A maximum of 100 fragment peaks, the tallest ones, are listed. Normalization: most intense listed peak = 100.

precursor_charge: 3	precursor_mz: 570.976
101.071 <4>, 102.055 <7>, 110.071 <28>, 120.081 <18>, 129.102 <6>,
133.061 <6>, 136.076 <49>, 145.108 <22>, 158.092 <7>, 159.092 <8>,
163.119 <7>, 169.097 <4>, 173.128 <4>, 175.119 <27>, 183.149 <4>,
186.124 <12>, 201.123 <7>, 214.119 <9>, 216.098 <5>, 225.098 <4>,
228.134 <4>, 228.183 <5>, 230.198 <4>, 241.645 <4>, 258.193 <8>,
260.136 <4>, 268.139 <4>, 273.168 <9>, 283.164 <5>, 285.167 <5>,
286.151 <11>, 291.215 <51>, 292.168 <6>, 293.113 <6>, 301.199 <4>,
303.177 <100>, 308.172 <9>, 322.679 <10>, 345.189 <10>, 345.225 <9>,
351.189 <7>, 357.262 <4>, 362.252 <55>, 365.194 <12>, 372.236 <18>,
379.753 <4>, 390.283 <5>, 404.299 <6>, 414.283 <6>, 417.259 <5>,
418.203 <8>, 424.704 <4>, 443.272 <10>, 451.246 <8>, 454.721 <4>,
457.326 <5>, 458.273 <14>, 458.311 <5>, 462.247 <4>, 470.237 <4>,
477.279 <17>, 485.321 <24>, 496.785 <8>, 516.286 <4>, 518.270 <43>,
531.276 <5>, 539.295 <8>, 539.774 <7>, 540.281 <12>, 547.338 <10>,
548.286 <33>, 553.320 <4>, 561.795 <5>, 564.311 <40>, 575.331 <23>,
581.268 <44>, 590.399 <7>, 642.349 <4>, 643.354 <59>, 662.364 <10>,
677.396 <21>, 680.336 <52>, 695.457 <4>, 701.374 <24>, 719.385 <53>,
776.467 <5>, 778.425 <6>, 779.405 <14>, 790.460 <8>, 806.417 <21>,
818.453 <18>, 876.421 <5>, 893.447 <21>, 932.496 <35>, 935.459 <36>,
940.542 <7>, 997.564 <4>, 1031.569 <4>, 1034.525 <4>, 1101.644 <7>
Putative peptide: (itraq4)-QVAEAYEVLSDAK(itraq4) (firm, 99%)
Elemental formula: C70[13C]6H123N17[15N]2O25 | Theoretical neutral mass: 1709.9080 Da | Explained intensity: 32% | Bond coverage: 11 of 12 | From protein: DnaJ homolog subfamily B member 6 (Dnajb6, O54946) | Protein positions: 48-60 | Organism: Mus musculus
Marked peaks: 101.071 immonium Q | 102.055 immonium E | 136.076 immonium Y | 145.108 whole tag | 273.168 b1 | 291.215 y1 | 345.225 y2-NH3 | 362.252 y2 | 372.236 b2 | 443.272 b3 | 477.279 y3 | 561.795 y9-NH3++ | 564.311 y4 | 643.354 b5 | 677.396 y5 | 776.467 y6 | 778.425 a6 | 806.417 b6 | 935.459 b7 | 1034.525 b8

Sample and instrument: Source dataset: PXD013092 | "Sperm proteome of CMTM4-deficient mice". The biological source of the sample is Mus musculus. Experimental condition: material: sperm; itraq mix: Cmtm4 knockout and wild type. The protease here was trypsin. Instrument used: Q Exactive.